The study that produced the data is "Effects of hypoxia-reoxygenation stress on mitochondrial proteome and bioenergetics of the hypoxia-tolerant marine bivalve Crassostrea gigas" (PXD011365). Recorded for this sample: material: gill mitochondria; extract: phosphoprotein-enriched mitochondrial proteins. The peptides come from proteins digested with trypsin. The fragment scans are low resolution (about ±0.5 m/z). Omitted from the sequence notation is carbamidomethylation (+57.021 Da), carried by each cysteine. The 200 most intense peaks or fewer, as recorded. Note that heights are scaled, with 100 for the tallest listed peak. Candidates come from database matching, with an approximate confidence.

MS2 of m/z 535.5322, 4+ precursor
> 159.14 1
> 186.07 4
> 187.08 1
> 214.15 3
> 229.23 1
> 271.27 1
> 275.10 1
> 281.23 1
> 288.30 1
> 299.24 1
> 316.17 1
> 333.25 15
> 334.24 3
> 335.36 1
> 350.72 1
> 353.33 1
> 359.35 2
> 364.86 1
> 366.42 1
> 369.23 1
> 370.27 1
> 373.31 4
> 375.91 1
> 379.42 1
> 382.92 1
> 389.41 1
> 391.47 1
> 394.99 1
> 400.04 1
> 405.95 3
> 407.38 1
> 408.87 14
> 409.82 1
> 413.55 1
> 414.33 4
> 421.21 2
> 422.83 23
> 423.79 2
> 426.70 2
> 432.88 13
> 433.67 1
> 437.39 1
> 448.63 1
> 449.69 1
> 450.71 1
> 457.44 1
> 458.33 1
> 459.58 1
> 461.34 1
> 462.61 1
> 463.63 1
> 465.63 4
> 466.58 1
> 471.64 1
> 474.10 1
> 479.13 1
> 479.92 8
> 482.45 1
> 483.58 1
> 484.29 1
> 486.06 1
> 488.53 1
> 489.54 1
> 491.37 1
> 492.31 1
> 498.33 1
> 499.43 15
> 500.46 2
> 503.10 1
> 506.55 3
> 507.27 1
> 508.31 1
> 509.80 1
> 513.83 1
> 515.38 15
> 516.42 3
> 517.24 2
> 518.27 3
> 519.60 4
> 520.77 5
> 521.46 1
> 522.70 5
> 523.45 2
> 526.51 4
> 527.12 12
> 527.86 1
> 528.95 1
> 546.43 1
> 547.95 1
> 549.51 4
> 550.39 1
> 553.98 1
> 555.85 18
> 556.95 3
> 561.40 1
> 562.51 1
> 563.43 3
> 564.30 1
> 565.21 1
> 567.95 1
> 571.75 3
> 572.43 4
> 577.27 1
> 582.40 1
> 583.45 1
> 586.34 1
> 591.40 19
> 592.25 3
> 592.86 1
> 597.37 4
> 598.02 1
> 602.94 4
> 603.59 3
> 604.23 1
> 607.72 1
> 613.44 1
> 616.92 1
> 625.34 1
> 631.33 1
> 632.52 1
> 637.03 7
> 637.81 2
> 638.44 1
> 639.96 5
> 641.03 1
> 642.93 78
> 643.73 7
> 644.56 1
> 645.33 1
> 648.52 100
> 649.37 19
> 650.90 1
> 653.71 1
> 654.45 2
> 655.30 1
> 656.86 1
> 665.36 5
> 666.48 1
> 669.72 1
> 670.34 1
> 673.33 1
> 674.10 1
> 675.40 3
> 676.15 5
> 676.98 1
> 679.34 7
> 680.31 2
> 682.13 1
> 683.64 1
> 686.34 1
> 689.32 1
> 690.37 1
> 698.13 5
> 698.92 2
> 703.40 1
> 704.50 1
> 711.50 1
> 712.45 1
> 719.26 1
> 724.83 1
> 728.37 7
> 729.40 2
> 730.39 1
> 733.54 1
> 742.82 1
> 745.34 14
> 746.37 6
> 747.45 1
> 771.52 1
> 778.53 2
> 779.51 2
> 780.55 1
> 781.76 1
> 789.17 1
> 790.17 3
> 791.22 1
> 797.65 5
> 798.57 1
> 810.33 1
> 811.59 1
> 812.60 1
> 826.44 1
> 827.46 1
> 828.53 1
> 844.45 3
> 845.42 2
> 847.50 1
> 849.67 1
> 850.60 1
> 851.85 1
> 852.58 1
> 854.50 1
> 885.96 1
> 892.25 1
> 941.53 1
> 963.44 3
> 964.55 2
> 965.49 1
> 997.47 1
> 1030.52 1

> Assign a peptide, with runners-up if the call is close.
NVRPDYVNAIWHIIDWK
Confidence: secure
Runners-up: n/a

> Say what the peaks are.
214.15 is b2, 333.25 is y2, 422.83 is b7++, 432.88 is y10+++, 479.92 is b8++, 499.43 is y7++, 515.38 is b9++, 527.12 is b13+++, 555.85 is y8++, 591.40 is y9++, 642.93 is y15+++, 648.52 is y10++, 698.13 is y11++, 728.37 is b6-NH3, 729.40 is b6-NH3 13C, 745.34 is b6, 746.37 is b6 13C, 844.45 is b7, 845.42 is b7 13C

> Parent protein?
Superoxide dismutase (A0A8W8JBN8), residues 214 to 230; number of other genes with the same peptide: 6.

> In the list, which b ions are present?
b2, b6, b7, b8, b9 and b13.

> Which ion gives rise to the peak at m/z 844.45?
The m/z 844.45 peak is b7, meaning the first 7 residues (NVRPDYV), charge 1+.